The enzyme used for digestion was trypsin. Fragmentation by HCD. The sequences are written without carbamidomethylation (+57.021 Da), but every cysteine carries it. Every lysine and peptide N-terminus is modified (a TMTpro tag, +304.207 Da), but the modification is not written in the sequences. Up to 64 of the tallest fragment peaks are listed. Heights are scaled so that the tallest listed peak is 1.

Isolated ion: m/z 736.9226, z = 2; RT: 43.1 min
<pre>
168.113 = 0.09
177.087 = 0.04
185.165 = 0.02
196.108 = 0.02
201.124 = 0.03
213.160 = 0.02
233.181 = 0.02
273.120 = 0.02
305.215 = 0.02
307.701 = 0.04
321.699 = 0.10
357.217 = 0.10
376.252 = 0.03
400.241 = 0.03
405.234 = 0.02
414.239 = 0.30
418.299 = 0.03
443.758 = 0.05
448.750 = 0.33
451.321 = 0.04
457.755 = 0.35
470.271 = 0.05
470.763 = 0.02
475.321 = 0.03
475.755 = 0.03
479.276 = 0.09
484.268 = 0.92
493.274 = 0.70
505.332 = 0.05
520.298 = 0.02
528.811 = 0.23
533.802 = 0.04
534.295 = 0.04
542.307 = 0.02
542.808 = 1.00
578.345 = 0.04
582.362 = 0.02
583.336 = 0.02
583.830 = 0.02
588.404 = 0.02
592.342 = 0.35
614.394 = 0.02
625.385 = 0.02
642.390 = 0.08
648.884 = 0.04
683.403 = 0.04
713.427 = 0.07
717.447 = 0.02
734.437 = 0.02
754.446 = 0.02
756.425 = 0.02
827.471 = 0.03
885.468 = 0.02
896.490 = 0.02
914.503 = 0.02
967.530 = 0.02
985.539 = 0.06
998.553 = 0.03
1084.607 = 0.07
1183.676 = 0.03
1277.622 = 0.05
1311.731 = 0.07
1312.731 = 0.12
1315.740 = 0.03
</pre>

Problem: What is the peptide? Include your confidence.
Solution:
- LSHANSAVVLSA (secure)

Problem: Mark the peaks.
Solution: 542.808 b8^2 | 484.268 b7-H2O^2 | 493.274 b7^2 | 457.755 b6^2 | 592.342 b9^2 | 448.750 b6-H2O^2 | 642.390 b3 | 1084.607 b8 | 713.427 b4 | 985.539 b7 | 505.332 b2 | 534.295 b8-NH3^2 | 177.087 y2 | 533.802 b8-H2O^2 | 648.884 b10^2 | 418.299 b1 | 1183.676 b9 | 475.755 y10-H2O^2 | 827.471 b5 | 201.124 internal LS | 914.503 b6 | 967.530 b7-H2O | 213.160 internal VL | 583.830 b9-NH3^2 | 185.165 internal VL-CO | 614.394 a3 | 305.215 tag ion | 273.120 internal ANS | 583.336 b9-H2O^2 | 896.490 b6-H2O

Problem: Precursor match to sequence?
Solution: Theoretical m/z = 736.9232, thus error = -0.9 ppm.

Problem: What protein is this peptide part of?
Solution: AP-1 complex subunit beta-1 (Ap1b1, O35643), residues 248 to 259 (other genes whose proteins hold it: 1).

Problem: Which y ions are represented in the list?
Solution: y2.